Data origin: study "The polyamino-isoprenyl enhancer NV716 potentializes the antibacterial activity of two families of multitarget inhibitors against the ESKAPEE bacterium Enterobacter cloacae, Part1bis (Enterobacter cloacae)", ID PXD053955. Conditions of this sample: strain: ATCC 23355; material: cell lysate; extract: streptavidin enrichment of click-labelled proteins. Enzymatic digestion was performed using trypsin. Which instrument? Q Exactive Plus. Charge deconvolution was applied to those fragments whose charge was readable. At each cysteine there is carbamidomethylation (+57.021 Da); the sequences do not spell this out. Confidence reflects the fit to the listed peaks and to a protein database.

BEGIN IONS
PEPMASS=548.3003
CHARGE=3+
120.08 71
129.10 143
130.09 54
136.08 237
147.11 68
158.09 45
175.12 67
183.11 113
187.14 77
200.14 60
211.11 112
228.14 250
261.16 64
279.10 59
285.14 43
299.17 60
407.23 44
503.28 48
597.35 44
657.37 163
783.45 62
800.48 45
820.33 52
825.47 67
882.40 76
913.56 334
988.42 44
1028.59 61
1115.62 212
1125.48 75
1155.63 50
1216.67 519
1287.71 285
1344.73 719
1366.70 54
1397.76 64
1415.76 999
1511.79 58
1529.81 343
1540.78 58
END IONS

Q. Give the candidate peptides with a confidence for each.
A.
- LNAGATSDLSVSVRPR (confidence 0.99)

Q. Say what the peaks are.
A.
* 158.09 = y1-NH3
* 175.12 = y1
* 200.14 = a2
* 211.11 = b2-NH3
* 228.14 = b2
* 299.17 = b3
* 597.35 = y5-NH3
* 783.45 = y7-NH3
* 800.48 = y7
* 913.56 = y8
* 1028.59 = y9
* 1115.62 = y10
* 1216.67 = y11
* 1287.71 = y12
* 1344.73 = y13
* 1397.76 = y14-H2O
* 1415.76 = y14
* 1511.79 = y15-H2O
* 1529.81 = y15

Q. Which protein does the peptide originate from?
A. tRNA N6-adenosine threonylcarbamoyltransferase (tsaD, A0A330G799), residues 313 to 328; number of other genes with the same peptide: 1.

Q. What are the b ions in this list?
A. b2 and b3.